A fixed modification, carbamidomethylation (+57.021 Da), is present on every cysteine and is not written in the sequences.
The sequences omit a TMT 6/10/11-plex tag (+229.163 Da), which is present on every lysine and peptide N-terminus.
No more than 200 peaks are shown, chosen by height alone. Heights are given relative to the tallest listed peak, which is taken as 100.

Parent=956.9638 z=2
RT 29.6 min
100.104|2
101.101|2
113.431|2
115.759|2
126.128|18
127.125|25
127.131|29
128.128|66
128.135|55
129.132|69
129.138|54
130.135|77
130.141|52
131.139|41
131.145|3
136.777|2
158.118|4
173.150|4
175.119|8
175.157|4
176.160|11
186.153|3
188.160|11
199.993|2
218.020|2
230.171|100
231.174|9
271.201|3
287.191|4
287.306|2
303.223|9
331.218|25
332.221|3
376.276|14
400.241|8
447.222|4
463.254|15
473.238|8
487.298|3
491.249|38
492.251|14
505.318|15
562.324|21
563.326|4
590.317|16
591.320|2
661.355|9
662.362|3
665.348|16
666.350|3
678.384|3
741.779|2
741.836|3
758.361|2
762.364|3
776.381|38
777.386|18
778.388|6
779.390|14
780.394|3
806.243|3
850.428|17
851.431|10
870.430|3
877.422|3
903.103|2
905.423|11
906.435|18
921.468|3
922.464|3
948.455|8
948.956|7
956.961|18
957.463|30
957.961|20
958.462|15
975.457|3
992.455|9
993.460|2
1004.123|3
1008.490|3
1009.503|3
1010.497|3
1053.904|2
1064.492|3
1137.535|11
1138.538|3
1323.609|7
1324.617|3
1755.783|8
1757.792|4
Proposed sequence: not identified
Observed mass: 1911.913 Da

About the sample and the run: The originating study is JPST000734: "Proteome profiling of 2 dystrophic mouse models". Organism of origin: Mus musculus. The sample: strain: C57BL/6 background; material: tibialis anterior muscle; health: mixed: healthy and Duchenne muscular dystrophy models; time: 16 weeks of age; multiplexed genotypes: wild type, mdx, mdx52 (3 mice each); fraction: IEF fraction 38. Proteins were cut into peptides with trypsin. Instrument = Q Exactive; fragmentation = HCD.